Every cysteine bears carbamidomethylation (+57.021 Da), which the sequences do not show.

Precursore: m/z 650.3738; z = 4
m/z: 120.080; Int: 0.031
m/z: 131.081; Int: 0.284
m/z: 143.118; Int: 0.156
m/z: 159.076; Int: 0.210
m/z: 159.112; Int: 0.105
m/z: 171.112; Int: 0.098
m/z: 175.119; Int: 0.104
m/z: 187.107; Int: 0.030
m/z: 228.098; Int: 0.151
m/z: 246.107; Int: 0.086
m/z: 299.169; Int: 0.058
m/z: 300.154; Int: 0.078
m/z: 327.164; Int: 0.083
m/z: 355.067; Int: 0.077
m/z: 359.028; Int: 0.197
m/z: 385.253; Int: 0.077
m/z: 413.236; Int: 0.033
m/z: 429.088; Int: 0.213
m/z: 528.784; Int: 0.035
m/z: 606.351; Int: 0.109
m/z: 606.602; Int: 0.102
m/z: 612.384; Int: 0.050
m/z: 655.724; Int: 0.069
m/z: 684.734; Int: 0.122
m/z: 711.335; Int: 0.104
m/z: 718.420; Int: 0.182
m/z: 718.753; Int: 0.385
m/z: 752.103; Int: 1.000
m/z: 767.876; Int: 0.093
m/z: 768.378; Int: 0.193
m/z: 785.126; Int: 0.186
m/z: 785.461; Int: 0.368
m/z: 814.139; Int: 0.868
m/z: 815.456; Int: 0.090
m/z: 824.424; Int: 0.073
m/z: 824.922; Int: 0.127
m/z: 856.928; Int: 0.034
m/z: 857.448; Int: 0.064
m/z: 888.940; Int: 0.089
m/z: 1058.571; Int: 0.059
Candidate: SASVTTSPTRVYLVRATPVGAVPIR
Chance of being right: 0.90
Runners-up: none
PTMs: none
Molecular formula: C115H196N34O34
Monoisotopic mass: 2597.4653 Da
Mass error: +0.3 ppm
Matched intensity: 71%
Taxon: Homo sapiens
Measured neutral mass: 2597.466 Da
Peak annotations: y1 175.119 | y3 385.253 | y6 612.384 | y18^3 655.724 | y19^3 684.734 | y20^3 718.420 | y21^3 752.103 | y22^3 785.126 | y23^3 814.139 | b2 159.076 | b3 246.107 | b3-H2O 228.098 | b4-H2O 327.164 | a2 131.081 | int AV-CO 143.118 | int SV-CO 159.112 | int AV 171.112 | int SV 187.107 | y20^3+i 718.753 | y22^3+i 785.461

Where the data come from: The sample analysed here came from Homo sapiens. Digestion enzyme: trypsin. MS/MS fragmentation: HCD.